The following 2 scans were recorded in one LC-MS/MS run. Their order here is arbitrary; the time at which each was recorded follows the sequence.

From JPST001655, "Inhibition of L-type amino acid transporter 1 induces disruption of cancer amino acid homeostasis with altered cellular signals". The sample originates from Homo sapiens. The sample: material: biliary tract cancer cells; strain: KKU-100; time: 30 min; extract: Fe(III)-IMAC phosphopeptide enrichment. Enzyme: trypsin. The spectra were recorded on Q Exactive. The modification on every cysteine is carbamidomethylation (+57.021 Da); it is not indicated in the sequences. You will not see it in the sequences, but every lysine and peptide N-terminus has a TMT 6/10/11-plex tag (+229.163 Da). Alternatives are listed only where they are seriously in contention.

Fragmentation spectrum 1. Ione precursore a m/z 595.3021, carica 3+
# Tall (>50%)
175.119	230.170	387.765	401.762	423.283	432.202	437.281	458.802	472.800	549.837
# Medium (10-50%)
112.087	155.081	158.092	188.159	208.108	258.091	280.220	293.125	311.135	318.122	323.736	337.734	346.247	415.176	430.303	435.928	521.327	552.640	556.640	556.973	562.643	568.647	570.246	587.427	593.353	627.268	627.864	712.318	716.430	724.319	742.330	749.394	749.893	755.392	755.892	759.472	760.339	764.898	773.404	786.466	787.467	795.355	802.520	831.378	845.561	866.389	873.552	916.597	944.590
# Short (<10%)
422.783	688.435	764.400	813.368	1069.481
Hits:
1. KSQAAPGSS[+79.9663]PCR (0.95)
Ions assigned: b3²⁺ = 401.762 | b4²⁺ = 437.281 | b5²⁺ = 472.800 | b7²⁺ = 549.837 | y3 = 432.202 | y1 = 175.119 | tag ion = 230.170 | b4 = 873.552 | y7-H3PO4 = 742.330 | b5 = 944.590 | precursor-H3PO4³⁺ = 562.643 | y3-NH3 = 415.176 | b2²⁺ = 337.734 | b9-H3PO4²⁺ = 627.864 | b1 = 587.427 | b3 = 802.520 | internal PC = 258.091 | internal PG = 155.081 | y2-NH3 = 318.122 | b8²⁺ = 593.353 | a4 = 845.561 | b6²⁺ = 521.327 | a5 = 916.597 | imm. R-NH3 = 112.087 | y1-NH3 = 158.092 | y8-H3PO4 = 813.368
Retention time: 33.3 min

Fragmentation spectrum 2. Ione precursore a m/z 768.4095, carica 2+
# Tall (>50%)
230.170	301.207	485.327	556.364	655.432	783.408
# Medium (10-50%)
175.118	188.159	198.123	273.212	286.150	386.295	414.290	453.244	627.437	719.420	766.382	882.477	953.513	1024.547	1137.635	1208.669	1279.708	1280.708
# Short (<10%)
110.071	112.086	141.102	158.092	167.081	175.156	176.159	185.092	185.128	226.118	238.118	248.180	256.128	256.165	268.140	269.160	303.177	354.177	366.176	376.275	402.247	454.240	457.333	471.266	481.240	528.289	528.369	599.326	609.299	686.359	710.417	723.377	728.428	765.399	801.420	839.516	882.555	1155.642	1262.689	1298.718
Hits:
1. ALAAVPSAGS[+79.9663]VQR (0.99)
Ions assigned: b4 = 556.364 | tag ion = 230.170 | b3 = 485.327 | y8-H3PO4 = 783.408 | b5 = 655.432 | b1 = 301.207 | precursor-H3PO4²⁺ = 719.420 | b2 = 414.290 | y1 = 175.118 | a1 = 273.212 | y11-H3PO4 = 1024.547 | y10-H3PO4 = 953.513 | y12-H3PO4 = 1137.635 | y9-H3PO4 = 882.477 | a2 = 386.295 | a5 = 627.437 | y2-NH3 = 286.150 | a3 = 457.333 | a4 = 528.369 | internal PSA-H2O = 238.118 | y3 = 402.247 | y1-NH3 = 158.092 | y5-H3PO4 = 528.289 | y12-H2O²⁺ = 609.299 | internal LAA = 256.165 | imm. R-NH3 = 112.086 | y2 = 303.177 | internal PS-H2O = 167.081 | internal PS = 185.092 | internal LA = 185.128 | y6-H3PO4 = 599.326 | y7-H3PO4 = 686.359 | b7 = 839.516 | y4-H3PO4 = 471.266 | internal PSA = 256.128
Retention time: 56.6 min